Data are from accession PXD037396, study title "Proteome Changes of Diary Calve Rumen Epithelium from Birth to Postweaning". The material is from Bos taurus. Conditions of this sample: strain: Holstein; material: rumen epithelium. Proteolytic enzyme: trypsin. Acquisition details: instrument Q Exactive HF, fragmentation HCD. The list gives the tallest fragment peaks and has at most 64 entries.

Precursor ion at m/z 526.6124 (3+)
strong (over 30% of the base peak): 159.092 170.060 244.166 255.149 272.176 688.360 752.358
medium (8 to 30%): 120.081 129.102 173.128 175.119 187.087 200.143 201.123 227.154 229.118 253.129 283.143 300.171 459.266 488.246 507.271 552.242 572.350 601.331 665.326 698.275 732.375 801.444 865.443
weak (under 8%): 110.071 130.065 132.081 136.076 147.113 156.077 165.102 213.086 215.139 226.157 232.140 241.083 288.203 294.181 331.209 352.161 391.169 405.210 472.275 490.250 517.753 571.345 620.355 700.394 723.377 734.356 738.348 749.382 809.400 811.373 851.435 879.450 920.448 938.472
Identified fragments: 147.113 (y1 +K) | 244.166 (y2 +P) | 472.275 (y4 +LD) | 571.345 (y5 +V) | 700.394 (y6 +E) | 507.271 (b5) | 620.355 (b6 +L) | 749.382 (b7 +E) | 129.102 (y1-H2O) | 226.157 (y2-H2O) | 391.169 (b4-NH3) | 490.250 (b5-NH3) | 732.375 (b7-NH3) | 110.071 (imm(H))
Top hit: QHAAVLEEEVLDPK (highly likely)
Modified residues: none | Monoisotopic mass: 1576.8097 Da | Mass error: +3.6 ppm | Explained intensity: 13% | Backbone bonds with an ion: 8 of 13 | Protein: 3'-phosphoadenosine 5'-phosphosulfate synthase 2 (PAPSS2, A0AAA9SQ55) | Protein positions: 467-480 | Order taken from the database: Q1-V5, L11-D12
Looks chimeric with: GDFC[+57.0215]IQVGR/2 at m/z 526.25, with 175.119 (y1) | 232.140 (y2) | 331.209 (y3) | 459.266 (y4) | 572.350 (y5) | 879.450 (y7)